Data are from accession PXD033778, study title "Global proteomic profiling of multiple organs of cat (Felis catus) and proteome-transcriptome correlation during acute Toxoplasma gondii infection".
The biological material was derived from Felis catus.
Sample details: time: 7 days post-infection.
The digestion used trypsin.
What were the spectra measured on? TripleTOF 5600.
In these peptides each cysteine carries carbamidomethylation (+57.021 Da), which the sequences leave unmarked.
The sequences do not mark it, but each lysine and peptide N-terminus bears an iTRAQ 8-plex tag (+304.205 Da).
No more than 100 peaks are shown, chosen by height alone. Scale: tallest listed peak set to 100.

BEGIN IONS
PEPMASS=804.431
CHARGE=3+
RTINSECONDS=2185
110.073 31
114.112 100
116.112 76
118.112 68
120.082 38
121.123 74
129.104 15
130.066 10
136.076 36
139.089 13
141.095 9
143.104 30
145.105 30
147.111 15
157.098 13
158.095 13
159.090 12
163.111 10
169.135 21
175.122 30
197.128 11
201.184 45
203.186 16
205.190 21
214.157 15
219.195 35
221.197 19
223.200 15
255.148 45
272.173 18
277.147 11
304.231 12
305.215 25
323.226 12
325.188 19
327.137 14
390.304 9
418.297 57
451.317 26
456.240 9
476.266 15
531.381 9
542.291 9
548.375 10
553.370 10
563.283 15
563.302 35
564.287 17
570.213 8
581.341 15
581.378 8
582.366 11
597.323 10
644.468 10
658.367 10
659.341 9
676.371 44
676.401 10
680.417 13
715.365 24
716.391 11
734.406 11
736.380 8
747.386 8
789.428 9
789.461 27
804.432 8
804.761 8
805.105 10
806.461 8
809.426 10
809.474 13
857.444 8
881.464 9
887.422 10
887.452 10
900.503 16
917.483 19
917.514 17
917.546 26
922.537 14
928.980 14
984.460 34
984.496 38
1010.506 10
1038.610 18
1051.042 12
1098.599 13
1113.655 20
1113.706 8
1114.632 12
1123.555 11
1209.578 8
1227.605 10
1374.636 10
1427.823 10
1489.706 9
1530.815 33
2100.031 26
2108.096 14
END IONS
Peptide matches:
#1 WKDFELPGDTLYYR - probable, 90%
Modifications: only the fixed ones; Backbone bonds with an ion: 5 of 13; From protein: Zinc finger ZZ-type and EF-hand domain containing 1 (ZZEF1, A0ABI7XF61); Taxon: Felis catus; Precursor neutral mass: 2410.271 Da; Residues whose order the peaks leave open: W1-D3, F4-L6, G8-D9, T10-Y13
Fragment matches: 175.122: y1+, 715.365: y5+, 887.422: y7+, 984.496: y8+, 1038.610: b3+, 1427.823: b6+, 158.095: y1-NH3+, 1209.578: y10-NH3+, 804.432: precursor+++, 136.076: imm Y, 159.090: imm W, 305.215: cleaved tag, 114.112: tag reporter, 116.112: tag reporter, 118.112: tag reporter, 121.123: tag reporter, 804.761: precursor+++ isotope
Probably mixed in: LYVELHRGEEPGGDQDPVQLLSGFPR, charge 4, m/z 803.92; its peaks: 272.173: y2+, 789.461: y7+, 809.474: b4+, 1530.815: b10+, 2100.031: b16+